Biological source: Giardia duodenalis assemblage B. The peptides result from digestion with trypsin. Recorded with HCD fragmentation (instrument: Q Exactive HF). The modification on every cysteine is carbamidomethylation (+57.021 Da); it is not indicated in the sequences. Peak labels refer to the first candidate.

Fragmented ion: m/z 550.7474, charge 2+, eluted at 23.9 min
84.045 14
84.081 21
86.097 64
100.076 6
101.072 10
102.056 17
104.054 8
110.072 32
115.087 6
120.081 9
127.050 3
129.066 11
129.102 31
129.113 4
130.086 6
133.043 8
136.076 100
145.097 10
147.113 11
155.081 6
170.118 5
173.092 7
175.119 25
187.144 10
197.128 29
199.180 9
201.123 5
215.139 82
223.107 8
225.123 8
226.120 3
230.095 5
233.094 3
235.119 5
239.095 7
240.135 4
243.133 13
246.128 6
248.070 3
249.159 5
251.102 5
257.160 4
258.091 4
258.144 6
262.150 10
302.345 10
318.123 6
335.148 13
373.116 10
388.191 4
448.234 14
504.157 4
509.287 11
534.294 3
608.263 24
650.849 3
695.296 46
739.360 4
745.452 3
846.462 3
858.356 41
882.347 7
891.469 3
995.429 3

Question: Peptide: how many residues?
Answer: A total of 8 residues.

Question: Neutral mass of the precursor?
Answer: Neutral mass = 2 × (m/z − 1.00728) = 1099.480 Da.

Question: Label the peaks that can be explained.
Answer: y1 +R at 175.119; y2 +C at 335.148; y3 +I at 448.234; y4 +C at 608.263; y5 +S at 695.296; y6 +Y at 858.356; b2 +EI at 243.133; y2-NH3 at 318.123; b2-H2O at 225.123; b3-H2O at 388.191; a1 at 102.056; a2 at 215.139; int(YS-CO) at 223.107; int(SC) at 248.070; int(YS) at 251.102; Imm-E-H2O at 84.045; Imm-L/I at 86.097; Imm-R at 129.113; Imm-C(cam) at 133.043; Imm-Y at 136.076

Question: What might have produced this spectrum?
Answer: EIYSCICR, probability 0.99

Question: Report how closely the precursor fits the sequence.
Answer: The deviation from the calculated m/z of 550.7468 is +1.1 ppm.

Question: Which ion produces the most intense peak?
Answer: The ion observed at m/z 136.076 is Imm-Y. It represents the immonium ion of tyrosine.

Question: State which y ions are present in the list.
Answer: y1, y2, y3, y4, y5 and y6.

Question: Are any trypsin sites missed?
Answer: None were missed.